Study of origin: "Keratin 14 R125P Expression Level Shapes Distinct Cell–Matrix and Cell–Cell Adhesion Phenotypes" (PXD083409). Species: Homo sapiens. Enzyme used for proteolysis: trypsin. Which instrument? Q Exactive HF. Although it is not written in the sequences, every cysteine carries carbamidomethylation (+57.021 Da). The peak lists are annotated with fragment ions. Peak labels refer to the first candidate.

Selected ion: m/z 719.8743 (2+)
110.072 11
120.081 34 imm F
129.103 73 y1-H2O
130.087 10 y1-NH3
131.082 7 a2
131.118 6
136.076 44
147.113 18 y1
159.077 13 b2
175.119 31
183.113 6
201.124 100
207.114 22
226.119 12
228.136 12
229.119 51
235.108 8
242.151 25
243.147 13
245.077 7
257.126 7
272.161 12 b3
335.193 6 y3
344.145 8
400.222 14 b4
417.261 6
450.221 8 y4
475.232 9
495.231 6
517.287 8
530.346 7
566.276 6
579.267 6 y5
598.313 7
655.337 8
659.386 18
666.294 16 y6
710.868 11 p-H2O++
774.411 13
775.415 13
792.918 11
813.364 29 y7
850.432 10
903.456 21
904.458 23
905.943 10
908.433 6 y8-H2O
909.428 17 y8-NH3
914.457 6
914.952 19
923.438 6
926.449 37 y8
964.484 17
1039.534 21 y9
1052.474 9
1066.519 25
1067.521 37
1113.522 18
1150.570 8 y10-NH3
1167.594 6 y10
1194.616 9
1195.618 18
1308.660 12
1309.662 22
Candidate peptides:
1) SALQILFSEDSTK, 0.99
Chemical formula: C63H103N15O23 | Calculated mass: 1437.7351 Da | Precursor mass error: -0.7 ppm | Bond coverage: 10 of 12 | From protein: U3 small nucleolar RNA-associated protein 4 homolog (UTP4, Q969X6) | Location: 439-451 | Organism: Homo sapiens